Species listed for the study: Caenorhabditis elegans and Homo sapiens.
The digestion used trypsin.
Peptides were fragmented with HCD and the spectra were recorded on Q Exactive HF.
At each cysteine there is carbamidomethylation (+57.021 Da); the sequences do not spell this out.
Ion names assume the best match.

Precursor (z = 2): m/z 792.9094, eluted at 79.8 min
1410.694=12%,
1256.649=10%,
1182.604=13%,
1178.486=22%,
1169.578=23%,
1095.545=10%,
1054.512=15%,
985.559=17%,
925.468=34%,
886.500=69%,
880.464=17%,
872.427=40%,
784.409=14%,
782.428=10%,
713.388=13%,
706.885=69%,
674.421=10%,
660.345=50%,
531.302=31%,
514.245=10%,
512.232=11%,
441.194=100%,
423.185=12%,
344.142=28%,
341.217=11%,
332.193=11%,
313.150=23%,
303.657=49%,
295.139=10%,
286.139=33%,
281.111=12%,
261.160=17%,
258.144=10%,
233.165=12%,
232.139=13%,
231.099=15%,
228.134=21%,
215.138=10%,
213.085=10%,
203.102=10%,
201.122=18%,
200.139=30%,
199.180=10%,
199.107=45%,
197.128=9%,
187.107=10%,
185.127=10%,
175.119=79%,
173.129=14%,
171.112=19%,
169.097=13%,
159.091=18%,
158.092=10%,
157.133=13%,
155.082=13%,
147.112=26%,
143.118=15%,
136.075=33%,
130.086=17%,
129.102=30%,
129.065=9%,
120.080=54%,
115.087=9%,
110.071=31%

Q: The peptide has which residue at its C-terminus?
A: Residue: arginine (R).

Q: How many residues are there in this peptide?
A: Length: 14 residues.

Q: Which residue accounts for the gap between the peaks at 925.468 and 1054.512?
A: The interval measures 129.044 and matches glutamate (E), residue mass 129.043.

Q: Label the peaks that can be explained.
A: y(1)-NH3 at 158.092 | immonium W at 159.091 | y(1) at 175.119 | y(2) at 232.139 | a(3) at 258.144 | b(3) at 286.139 | y(4) at 531.302 | y(5) at 660.345 | y(12)^2 at 706.885 | b(7) at 713.388 | y(7) at 872.427 | b(9) at 925.468 | b(10) at 1054.512 | y(10)-NH3 at 1169.578 | b(13) at 1410.694

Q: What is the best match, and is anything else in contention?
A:
#1 GDILSARPDEWLGR - almost certain, 99%

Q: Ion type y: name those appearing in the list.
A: y1, y2, y4, y5, y7 and y12.

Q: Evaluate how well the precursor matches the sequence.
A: By calculation the m/z is 792.9101, which means an error of -0.9 ppm.

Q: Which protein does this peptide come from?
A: Chondroitin sulfate glucuronyltransferase (CHPF2, Q9P2E5, Homo sapiens), residues 248 to 261.